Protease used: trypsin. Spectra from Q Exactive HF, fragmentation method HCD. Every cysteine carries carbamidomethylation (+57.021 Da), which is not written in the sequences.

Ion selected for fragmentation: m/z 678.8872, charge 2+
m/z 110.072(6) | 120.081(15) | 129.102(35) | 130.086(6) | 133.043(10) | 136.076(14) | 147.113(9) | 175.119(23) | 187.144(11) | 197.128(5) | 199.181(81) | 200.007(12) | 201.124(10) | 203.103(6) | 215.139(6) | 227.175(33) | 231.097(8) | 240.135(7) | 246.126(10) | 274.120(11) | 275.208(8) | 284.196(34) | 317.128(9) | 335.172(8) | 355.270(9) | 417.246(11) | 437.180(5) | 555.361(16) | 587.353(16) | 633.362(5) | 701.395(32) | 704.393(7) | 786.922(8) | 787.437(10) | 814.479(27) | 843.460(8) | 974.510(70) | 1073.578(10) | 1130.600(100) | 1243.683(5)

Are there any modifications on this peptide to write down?
Modifications to report: none.

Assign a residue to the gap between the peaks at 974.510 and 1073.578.
The peaks are 99.068 apart, matching valine (V) with residue mass 99.068.

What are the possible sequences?
IIGVCLNGILER (99%)

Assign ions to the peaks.
175.119 (y1), 417.246 (y3), 587.353 (y5), 701.395 (y6), 814.479 (y7), 974.510 (y8), 1073.578 (y9), 1130.600 (y10), 1243.683 (y11), 227.175 (b2), 284.196 (b3), 199.181 (a2), 246.126 (int CL-CO), 274.120 (int CL), 317.128 (int GVC), 133.043 (imm(C(cam)))